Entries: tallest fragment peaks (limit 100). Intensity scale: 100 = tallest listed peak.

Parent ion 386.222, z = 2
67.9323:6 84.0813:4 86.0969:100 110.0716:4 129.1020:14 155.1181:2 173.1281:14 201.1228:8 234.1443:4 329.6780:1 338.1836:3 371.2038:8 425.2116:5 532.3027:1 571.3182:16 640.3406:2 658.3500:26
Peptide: LSSLHSK
Estimated probability: 65%
Competing matches: none
Precursor neutral mass: 770.429 Da
Peak labels: {"imm. K-NH3": 84.0813, "imm. L/I": 86.0969, "imm. H": 110.0716, "y1-H2O+": 129.1020, "a2+": 173.1281, "b2+": 201.1228, "y2+": 234.1443, "y6++": 329.6780, "SLH internal": 338.1836, "y3+": 371.2038, "SSLH internal": 425.2116, "y5+": 571.3182, "y6-H2O+": 640.3406, "y6+": 658.3500}

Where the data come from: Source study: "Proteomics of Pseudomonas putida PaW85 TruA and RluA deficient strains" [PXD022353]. The biological source of the sample is Pseudomonas putida KT2440. Sample details: strain: PaW85 (KT2440 isogenic); material: whole cells; genotype: rluA deletion; medium: M9 glucose + casamino acids; time: mid-log phase. Proteolysis: trypsin. Instrument used: LTQ Orbitrap XL.